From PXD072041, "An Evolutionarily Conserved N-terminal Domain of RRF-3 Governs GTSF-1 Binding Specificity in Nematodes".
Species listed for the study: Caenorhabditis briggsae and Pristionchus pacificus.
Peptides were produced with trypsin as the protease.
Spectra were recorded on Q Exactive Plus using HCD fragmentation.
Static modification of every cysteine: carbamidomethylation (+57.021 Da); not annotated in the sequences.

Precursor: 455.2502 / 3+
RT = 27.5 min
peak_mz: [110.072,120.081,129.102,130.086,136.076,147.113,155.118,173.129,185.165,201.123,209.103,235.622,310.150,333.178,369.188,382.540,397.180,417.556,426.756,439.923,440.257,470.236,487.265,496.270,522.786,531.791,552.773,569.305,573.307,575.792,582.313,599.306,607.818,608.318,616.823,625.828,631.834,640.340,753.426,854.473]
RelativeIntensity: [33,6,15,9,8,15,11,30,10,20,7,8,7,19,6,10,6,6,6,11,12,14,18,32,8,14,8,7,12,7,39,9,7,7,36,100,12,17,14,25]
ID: LSTAHTLAVHGEK [confident]
Modified residues: none | Calculated mass: 1362.7256 Da | Precursor mass error: +2.3 ppm | Explained intensity: 80% | Bonds covered: 11 of 12 | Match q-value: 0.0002 | Source protein: Cytochrome b-c1 complex subunit 7 (WBGene00275440, A0A454XII9) | Precursor neutral mass: 1362.729 Da
Peaks accounted for:
m/z 110.072: imm(H)
m/z 129.102: y1-H2O
m/z 130.086: y1-NH3
m/z 147.113: y1
m/z 173.129: a2
m/z 201.123: b2
m/z 209.103: int AH
m/z 235.622: y4(2+)
m/z 310.150: int TAH
m/z 333.178: y3
m/z 397.180: int STAH
m/z 417.556: y12(3+)
m/z 470.236: y4
m/z 487.265: y9-H2O(2+)
m/z 496.270: y9(2+)
m/z 522.786: y10-H2O(2+)
m/z 531.791: y10(2+)
m/z 569.305: y5
m/z 573.307: y11-H2O(2+)
m/z 582.313: y11(2+)
m/z 616.823: y12-H2O(2+)
m/z 625.828: y12(2+)
m/z 640.340: y6
m/z 753.426: y7
m/z 854.473: y8